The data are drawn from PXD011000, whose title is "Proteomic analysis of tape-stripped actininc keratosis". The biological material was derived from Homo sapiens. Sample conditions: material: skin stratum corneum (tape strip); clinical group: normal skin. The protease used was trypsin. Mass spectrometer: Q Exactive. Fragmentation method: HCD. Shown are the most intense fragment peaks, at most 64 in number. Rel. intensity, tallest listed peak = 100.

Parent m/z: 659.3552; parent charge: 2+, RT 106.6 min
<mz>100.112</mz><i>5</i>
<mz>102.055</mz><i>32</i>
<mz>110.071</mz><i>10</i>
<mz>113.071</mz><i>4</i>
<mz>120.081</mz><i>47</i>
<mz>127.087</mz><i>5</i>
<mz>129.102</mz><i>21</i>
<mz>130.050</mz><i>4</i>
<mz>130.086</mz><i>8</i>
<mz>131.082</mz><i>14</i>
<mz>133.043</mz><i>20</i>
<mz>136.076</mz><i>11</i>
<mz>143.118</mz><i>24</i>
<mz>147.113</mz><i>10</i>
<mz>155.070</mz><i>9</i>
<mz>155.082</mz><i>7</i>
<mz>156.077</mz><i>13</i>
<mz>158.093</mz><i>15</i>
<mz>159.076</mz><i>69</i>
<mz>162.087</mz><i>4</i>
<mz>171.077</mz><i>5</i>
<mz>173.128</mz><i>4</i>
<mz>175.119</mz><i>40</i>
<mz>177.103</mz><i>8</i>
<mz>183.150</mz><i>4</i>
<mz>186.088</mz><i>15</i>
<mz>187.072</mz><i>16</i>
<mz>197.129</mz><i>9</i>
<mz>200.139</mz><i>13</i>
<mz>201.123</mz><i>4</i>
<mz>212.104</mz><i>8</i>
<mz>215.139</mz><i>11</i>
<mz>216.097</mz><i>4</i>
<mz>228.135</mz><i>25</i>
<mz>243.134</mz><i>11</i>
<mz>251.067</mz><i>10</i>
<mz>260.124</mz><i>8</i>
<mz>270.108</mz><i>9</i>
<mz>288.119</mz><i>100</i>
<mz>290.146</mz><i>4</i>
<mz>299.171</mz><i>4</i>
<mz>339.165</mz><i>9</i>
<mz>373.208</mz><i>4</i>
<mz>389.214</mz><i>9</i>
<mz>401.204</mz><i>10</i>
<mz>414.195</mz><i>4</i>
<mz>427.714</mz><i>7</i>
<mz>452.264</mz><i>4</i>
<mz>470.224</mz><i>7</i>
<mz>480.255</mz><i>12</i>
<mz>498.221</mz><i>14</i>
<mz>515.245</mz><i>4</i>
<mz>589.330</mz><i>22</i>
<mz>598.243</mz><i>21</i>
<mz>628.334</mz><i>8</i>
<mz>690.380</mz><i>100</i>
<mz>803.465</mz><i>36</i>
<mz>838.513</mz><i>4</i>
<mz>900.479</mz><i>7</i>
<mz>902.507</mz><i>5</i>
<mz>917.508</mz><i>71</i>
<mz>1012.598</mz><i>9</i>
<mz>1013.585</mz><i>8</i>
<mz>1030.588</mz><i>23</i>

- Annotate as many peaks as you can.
  y1+ (175.119) | y2+ (290.146) | y3+ (389.214) | y5+ (589.330) | y6+ (690.380) | y7+ (803.465) | y8+ (917.508) | y9+ (1030.588) | b2+ (159.076) | b3+ (288.119) | b4+ (401.204) | b5+ (515.245) | b6+ (628.334) | y1-NH3+ (158.093) | y8-NH3+ (900.479) | b3-H2O+ (270.108) | b5-NH3+ (498.221) | a2+ (131.082) | a3+ (260.124) | a4+ (373.208) | int(SI-CO) (173.128) | int(GE) (187.072) | int(IT-H2O) (197.129) | int(IN-CO) (200.139) | int(SI) (201.123) | int(IT) (215.139) | int(IN) (228.135) | int(EI) (243.134) | imm(E) (102.055)

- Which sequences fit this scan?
  TGEINITSIVDR
P(correct): 99%